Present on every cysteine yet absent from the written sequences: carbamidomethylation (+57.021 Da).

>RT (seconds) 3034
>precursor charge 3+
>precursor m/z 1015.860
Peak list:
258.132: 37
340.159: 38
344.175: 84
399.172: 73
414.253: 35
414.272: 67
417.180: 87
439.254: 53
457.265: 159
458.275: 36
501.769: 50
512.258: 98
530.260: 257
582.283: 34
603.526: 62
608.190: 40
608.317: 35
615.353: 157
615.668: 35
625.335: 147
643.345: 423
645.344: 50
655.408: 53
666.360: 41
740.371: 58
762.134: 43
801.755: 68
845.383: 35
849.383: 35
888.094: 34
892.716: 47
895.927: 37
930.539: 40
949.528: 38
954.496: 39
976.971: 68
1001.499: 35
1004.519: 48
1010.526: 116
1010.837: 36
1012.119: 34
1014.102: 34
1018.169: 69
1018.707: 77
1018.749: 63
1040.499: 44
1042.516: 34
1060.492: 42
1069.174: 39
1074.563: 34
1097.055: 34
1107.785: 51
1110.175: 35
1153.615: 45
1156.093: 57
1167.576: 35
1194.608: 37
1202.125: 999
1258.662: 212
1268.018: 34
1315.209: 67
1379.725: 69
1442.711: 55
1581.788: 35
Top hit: WTELLPLIQQYEVVRLDDCGLTEVR
Conf.: fairly confident
Matched intensity: 55%
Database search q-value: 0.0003
Measured neutral mass: 3044.558 Da
Order taken from the database: W1-T2, P6-L7, Q9-R25
Marked peaks: 1202.13 = y20 2+, 643.35 = b5, 530.26 = b4, 1258.66 = y21 2+, 457.27 = internal TELL, 615.35 = a5, 625.34 = b5-H2O, 512.26 = b4-H2O, 417.18 = b3, 399.17 = b3-H2O, 1379.73 = y23 2+, 1315.21 = y22 2+, 1040.50 = y17 2+, 1097.06 = y18 2+

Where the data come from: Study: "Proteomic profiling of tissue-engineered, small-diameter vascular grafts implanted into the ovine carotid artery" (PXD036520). The sample was prepared from Ovis aries. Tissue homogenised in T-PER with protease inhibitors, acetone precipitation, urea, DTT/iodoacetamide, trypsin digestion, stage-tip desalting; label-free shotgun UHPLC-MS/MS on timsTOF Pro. The digestion used trypsin. The data come from timsTOF Pro.